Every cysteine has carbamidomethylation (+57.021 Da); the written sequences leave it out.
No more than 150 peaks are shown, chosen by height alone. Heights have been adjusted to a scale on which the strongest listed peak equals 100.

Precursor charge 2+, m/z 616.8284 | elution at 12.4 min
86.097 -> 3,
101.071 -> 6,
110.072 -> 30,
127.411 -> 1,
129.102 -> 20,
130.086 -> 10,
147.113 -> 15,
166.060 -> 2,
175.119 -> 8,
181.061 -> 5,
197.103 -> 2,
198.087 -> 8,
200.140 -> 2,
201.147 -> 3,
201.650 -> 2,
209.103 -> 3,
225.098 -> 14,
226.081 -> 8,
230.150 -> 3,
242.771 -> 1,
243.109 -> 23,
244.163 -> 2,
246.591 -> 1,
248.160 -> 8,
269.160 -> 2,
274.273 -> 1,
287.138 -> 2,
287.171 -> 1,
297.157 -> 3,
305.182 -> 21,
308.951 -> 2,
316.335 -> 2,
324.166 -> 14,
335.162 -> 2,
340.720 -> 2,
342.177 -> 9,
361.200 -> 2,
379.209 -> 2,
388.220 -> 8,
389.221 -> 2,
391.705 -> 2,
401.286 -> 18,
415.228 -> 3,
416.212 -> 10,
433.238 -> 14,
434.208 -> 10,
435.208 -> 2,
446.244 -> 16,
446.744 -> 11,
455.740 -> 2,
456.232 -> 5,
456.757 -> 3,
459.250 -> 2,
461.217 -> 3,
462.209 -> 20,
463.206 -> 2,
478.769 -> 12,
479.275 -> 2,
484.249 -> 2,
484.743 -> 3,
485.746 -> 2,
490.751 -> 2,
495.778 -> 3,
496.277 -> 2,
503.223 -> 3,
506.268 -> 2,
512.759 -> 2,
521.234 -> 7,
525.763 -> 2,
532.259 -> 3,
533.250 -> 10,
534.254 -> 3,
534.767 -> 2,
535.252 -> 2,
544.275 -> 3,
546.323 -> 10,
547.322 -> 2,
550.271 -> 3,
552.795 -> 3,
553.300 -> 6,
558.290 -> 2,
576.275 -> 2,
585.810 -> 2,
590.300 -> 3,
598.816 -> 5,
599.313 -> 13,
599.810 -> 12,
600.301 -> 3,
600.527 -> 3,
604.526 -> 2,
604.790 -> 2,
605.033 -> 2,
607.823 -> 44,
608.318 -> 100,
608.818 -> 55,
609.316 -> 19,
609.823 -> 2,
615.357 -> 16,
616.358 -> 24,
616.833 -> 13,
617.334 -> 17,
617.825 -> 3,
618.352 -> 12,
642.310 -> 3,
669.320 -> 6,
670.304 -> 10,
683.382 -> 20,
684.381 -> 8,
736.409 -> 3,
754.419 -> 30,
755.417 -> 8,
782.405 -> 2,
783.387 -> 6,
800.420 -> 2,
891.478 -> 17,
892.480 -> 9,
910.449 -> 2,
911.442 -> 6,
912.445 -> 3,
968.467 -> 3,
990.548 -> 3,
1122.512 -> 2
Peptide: QNVHAHLQGTK (near certain, 99%)
Modifications: none | Error: +0.1 ppm | Explained intensity: 70% | Bond coverage: 10 of 10 | From protein: Nesprin-1 (SYNE1, Q8NF91) | Location: 4004-4014 | Taxon: Homo sapiens | Residues the ladder does not order: none
Fragment matches:
mz,ion
147.11,y1 +K
248.16,y2 +T
305.18,y3 +G
433.24,y4 +Q
546.32,y5 +L
683.38,y6 +H
754.42,y7 +A
891.48,y8 +H
446.24,y8++
990.55,y9 +V
495.78,y9++
552.80,y10++ +N
243.11,b2 +QN
342.18,b3 +V
550.27,b5 +HA
800.42,b7 +HL
129.10,y1-H2O
130.09,y1-NH3
230.15,y2-H2O
287.17,y3-H2O
415.23,y4-H2O
416.21,y4-NH3
736.41,y7-H2O
225.10,b2-H2O
226.08,b2-NH3
324.17,b3-H2O
462.21,b4-NH3
532.26,b5-H2O
533.25,b5-NH3
669.32,b6-H2O
670.30,b6-NH3
335.16,b6-H2O++
782.41,b7-H2O
783.39,b7-NH3
391.71,b7-H2O++
911.44,b8-NH3
455.74,b8-H2O++
456.23,b8-NH3++
968.47,b9-NH3
484.25,b9-H2O++
484.74,b9-NH3++
534.77,b10-H2O++
101.07,a1
607.82,p-H2O++
608.32,p-NH3++
209.10,int(HA)
379.21,int(HLQ)
86.10,imm. L/I
110.07,imm. H
446.74,y8++ iso1
496.28,y9++ iso1
534.25,b5-NH3 iso1
547.32,y5 iso1
608.82,p-NH3++ iso1
609.32,p-NH3++ iso2
609.82,p-NH3++ iso3
684.38,y6 iso1
755.42,y7 iso1
892.48,y8 iso1
912.45,b8-NH3 iso1

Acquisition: The sample was taken from Homo sapiens. Sample details: material: peripheral blood mononuclear cell nuclear extract; treatment: none (nuclear proteome); extract: nuclear extract, FASP digest; method: label-free, SAX fractionation; fraction: SAX pH 11. Enzyme: trypsin. The spectra were recorded with HCD fragmentation.